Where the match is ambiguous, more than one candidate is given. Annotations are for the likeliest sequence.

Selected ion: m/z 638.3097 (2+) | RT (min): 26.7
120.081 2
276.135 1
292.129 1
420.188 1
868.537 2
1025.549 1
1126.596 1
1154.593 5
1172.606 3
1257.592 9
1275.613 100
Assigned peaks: 1025.55 -> b9+, 1126.60 -> a10+, 1154.59 -> b10+, 1275.61 -> precursor+
Rank 1: RPREALSTNEC
Reliability: 60%
Other possibilities: none
Precursor neutral mass: 1274.605 Da

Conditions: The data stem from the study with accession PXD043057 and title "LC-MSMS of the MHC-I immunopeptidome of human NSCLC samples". This one is from Homo sapiens. Experimental condition: material: lung tumor tissue; clinical group: non-small cell lung carcinoma; extract: MHC class I immunoprecipitation (W6/32), eluted peptides. No protease was used to prepare these peptides. These spectra were measured on orbitrap.